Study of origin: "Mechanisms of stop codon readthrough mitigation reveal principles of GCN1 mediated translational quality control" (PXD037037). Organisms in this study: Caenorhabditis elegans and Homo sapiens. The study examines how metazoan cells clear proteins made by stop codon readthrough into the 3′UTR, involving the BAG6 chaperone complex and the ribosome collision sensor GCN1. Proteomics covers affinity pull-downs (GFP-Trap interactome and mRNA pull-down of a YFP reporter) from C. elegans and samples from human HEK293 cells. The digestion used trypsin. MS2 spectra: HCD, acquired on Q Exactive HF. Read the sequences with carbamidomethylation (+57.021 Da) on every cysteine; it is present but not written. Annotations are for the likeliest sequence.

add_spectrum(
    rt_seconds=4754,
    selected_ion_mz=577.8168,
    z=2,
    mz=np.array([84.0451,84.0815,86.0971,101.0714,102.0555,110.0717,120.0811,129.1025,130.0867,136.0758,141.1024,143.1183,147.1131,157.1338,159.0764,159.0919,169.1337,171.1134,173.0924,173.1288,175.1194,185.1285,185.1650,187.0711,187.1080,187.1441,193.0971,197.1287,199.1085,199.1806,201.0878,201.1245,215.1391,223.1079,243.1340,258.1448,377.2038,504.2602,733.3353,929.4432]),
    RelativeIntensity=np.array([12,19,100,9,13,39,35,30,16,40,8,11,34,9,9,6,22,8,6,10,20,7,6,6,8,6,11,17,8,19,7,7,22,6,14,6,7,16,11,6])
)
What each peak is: 147.11 y1 +K, 243.13 b2 +LE, 129.10 y1-H2O, 130.09 y1-NH3, 215.14 a2, 84.05 immonium E-H2O, 84.08 immonium K-NH3, 86.10 immonium L/I, 102.06 immonium E, 110.07 immonium H
Top candidate: LELTSPVHMK, about even, 60%
Precursor neutral mass: 1153.619 Da